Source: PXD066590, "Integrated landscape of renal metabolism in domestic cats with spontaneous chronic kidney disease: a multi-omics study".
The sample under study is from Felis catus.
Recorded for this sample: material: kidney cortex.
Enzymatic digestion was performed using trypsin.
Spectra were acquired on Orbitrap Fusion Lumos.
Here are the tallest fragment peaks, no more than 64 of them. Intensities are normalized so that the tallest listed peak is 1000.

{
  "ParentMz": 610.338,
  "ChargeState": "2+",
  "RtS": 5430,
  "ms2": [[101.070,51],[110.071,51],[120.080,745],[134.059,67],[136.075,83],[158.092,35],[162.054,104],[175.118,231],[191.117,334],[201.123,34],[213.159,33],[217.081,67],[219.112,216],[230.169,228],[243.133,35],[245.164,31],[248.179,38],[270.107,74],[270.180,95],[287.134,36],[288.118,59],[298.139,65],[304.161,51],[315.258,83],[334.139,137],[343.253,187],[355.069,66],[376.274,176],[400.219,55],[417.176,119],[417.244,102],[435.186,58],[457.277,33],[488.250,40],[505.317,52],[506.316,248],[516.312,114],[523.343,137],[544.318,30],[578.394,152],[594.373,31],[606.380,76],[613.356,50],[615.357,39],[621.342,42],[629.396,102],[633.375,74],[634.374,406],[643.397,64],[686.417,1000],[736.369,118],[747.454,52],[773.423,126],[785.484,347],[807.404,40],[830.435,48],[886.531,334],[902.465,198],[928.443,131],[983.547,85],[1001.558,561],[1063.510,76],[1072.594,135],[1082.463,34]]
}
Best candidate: FADTVGLVIER (firm, 99%)
PTMs: none; Molecular formula: C55H90N14O17; Monoisotopic mass: 1218.6608 Da; Share of listed intensity explained: 60%; Bonds covered: 10 of 10; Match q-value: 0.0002; From protein: 3-hydroxyanthranilate 3,4-dioxygenase (HAAO, A0ABI7XLV2); Protein's organism: Felis catus; Observed mass: 1218.661 Da
Annotated peaks: 686.42 [y(6)], 120.08 [F immonium], 1001.56 [y(9)], 785.48 [y(7)], 191.12 [a(2)], 886.53 [y(8)], 175.12 [y(1)], 219.11 [b(2)], 334.14 [b(3)], 1072.59 [y(10)], 417.18 [b(4)-H2O], 516.31 [y(4)], 417.24 [y(3)], 629.40 [y(5)], 270.18 [int VGL], 983.55 [y(9)-H2O], 270.11 [int ADT-H2O], 217.08 [int DT], 288.12 [int ADT], 435.19 [b(4)], 400.22 [y(3)-NH3], 304.16 [y(2)], 287.13 [y(2)-NH3], 243.13 [int IE], 158.09 [y(1)-NH3], 201.12 [int TV], 213.16 [int LV]